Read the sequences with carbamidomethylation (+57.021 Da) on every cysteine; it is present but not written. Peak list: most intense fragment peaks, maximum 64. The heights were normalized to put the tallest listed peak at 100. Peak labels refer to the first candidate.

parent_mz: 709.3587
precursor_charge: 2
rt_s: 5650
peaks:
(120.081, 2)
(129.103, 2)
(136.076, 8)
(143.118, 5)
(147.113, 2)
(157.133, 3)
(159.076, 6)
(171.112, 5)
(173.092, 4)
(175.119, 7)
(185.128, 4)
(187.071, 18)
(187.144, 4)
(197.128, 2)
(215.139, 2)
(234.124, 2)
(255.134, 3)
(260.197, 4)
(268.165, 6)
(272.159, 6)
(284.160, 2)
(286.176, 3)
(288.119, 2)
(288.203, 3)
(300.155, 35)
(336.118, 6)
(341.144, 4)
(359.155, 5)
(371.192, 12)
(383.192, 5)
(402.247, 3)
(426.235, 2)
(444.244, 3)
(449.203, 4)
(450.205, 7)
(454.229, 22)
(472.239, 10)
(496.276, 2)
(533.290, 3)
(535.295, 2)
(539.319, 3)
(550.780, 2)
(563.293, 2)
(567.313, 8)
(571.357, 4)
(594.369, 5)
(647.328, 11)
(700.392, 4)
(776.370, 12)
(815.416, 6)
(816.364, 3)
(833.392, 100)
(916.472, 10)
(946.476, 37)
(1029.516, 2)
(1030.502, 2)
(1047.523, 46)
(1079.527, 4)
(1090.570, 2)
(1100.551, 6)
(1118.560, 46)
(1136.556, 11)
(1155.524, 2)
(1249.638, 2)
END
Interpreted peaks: 175.119 -> y1, 288.203 -> y2, 402.247 -> y3, 533.290 -> y4, 647.328 -> y5, 776.370 -> y6, 833.392 -> y7, 946.476 -> y8, 1047.523 -> y9, 1118.560 -> y10, 187.071 -> b2, 300.155 -> b3, 371.192 -> b4, 472.239 -> b5, 816.364 -> y7-17, 1029.516 -> y9-18, 1030.502 -> y9-17, 1100.551 -> y10-18, 550.780 -> y10-18^2+, 454.229 -> b5-18, 567.313 -> b6-18, 159.076 -> a2, 272.159 -> a3, 444.244 -> a5, 143.118 -> IG-28 internal, 157.133 -> AI-28 internal, 171.112 -> IG internal, 173.092 -> AT internal, 185.128 -> AI internal, 187.144 -> TI-28 internal, 197.128 -> TI-18 internal, 215.139 -> TI internal, 268.165 -> IAT-18 internal, 286.176 -> IAT internal
Proposed sequence: DAIATIGENMNLR
ID confidence: 0.99
Molecular formula: C58H100N18O21S; Monoisotopic mass: 1416.7031 Da; Error: -0.2 ppm; Backbone bonds with an ion: 11 of 12; Precursor neutral mass: 1416.703 Da

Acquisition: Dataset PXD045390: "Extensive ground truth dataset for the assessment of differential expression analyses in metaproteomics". Protease used: trypsin. Spectra from Orbitrap Exploris 480, fragmentation method HCD.